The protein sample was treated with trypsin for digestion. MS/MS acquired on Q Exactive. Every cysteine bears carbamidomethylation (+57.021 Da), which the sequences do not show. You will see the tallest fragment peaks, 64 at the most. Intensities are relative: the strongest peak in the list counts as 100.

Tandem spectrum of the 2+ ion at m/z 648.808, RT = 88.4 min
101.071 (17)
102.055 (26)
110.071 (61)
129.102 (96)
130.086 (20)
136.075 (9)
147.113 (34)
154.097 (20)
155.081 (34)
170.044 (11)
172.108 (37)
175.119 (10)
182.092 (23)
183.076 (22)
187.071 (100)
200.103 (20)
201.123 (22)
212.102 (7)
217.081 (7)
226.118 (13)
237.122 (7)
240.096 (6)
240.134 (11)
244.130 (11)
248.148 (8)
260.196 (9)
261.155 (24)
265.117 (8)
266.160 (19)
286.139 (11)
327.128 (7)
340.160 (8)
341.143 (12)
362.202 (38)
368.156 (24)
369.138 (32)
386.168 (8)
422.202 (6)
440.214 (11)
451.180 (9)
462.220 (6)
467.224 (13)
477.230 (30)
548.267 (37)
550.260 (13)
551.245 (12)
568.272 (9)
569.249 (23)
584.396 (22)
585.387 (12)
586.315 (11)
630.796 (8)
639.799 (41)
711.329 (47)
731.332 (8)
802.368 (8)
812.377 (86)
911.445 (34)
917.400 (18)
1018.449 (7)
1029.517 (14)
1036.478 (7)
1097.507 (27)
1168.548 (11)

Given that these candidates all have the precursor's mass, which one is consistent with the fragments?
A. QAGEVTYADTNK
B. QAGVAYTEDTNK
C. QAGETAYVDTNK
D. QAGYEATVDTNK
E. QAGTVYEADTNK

A, sequence QAGEVTYADTNK. For the b and y ions, the match counts are 12 for A, 8 for B, 10 for C, 8 for D and 9 for E.

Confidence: 99%
Assigned peaks:
ion	m/z
y1 +K	147.113
y2 +N	261.155
y3 +T	362.202
y4 +D	477.230
y5 +A	548.267
y6 +Y	711.329
y7 +T	812.377
y8 +V	911.445
y10 +GE	1097.507
y11 +A	1168.548
b2 +QA	200.103
b4 +GE	386.168
y1-H2O	129.102
y1-NH3	130.086
y2-NH3	244.130
b2-H2O	182.092
b2-NH3	183.076
b3-NH3	240.096
b4-H2O	368.156
b4-NH3	369.138
b5-H2O	467.224
b6-H2O	568.272
b7-H2O	731.332
b8-H2O	802.368
b9-H2O	917.400
b10-H2O	1018.449
a1	101.071
a2	172.108
precursor-H2O 2+	639.799
int. GE	187.071
int. VT	201.123
int. DT	217.081
int. TY-CO	237.122
int. TY	265.117
int. GEV	286.139
int. TYAD	451.180
imm. E	102.055
imm. Y	136.075